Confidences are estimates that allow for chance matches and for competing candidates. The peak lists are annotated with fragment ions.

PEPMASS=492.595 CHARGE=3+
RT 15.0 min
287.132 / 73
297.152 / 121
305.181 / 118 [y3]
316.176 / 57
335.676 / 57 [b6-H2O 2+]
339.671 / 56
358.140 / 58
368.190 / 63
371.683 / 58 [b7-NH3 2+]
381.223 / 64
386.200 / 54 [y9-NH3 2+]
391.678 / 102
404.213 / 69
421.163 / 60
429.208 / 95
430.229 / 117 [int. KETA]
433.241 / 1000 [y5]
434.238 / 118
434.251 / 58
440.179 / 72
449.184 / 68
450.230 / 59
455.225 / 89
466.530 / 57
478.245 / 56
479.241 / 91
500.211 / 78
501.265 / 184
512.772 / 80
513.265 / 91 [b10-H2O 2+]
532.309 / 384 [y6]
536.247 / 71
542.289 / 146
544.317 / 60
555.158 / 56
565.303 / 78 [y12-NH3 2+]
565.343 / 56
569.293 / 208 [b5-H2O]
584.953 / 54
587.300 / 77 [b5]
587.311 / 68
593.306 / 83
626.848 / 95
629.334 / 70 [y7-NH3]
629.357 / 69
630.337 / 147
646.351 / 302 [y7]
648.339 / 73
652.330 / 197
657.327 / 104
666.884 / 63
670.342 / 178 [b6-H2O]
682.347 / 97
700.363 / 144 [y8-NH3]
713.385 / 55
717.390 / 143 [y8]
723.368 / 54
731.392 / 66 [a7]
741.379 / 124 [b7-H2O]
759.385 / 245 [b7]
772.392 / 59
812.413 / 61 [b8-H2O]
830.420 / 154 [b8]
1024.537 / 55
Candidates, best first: {"ESIKETAANVGASAK": 0.90}
Modified residues: none
Elemental formula: C61H106N18O24
Calculated monoisotopic mass: 1474.7627 Da
Matched intensity: 52%
Backbone bonds with an ion: 6 of 14
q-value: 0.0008
Protein's organism: Cicer arietinum
Termini: one end was not made by the enzyme

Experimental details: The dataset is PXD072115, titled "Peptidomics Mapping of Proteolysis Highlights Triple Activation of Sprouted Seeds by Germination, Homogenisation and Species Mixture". The study examines how germination, homogenisation of sprouts and co-incubation of homogenates from different species enhance proteolysis of seed proteins. Peptides released from chickpea, lentil, mung bean and broccoli were profiled in soaked seeds, sprouted seeds, and homogenised sprouts incubated alone or mixed with other species. Acquisition instrument: timsTOF Pro.